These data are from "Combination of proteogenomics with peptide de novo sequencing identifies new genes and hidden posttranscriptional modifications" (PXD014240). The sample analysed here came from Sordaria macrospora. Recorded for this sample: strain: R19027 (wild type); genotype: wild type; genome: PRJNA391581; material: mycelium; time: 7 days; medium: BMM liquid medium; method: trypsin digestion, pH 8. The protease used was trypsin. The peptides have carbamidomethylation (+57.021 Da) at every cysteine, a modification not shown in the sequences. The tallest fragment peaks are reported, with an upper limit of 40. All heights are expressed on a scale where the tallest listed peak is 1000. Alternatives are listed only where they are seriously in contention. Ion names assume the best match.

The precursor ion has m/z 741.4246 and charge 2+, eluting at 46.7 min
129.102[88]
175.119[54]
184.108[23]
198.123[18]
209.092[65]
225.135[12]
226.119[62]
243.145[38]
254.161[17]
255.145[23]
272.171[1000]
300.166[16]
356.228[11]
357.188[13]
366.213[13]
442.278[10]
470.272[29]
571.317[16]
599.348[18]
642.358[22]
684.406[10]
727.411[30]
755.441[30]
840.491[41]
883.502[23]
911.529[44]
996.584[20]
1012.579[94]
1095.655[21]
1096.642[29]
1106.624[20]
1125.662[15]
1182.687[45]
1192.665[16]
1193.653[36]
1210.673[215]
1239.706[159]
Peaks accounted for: 175.119 (y1 +R), 272.171 (y2 +P), 599.348 (y5 +LVD), 727.411 (y6 +Q), 840.491 (y7 +L), 911.529 (y8 +A), 1012.579 (y9 +T), 1125.662 (y10 +L), 1182.687 (y11 +G), 1239.706 (y12 +G), 684.406 (y13^2 +K), 243.145 (b2 +NK), 300.166 (b3 +G), 357.188 (b4 +G), 470.272 (b5 +L), 571.317 (b6 +T), 642.358 (b7 +A), 755.441 (b8 +L), 883.502 (b9 +Q), 996.584 (b10 +L), 1095.655 (b11 +V), 1210.673 (b12 +D), 254.161 (y2-H2O), 255.145 (y2-NH3), 225.135 (b2-H2O), 226.119 (b2-NH3), 1192.665 (b12-H2O), 1193.653 (b12-NH3), 442.278 (a5), 356.228 (internal-KGGL)
Candidates: {"NKGGLTALQLVDPR": "99%"}
Mass error: -1.0 ppm; Matched intensity: 89%; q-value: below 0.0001; Protein's organism: Sordaria macrospora; Precursor neutral mass: 1480.835 Da; Residues the ladder does not order: none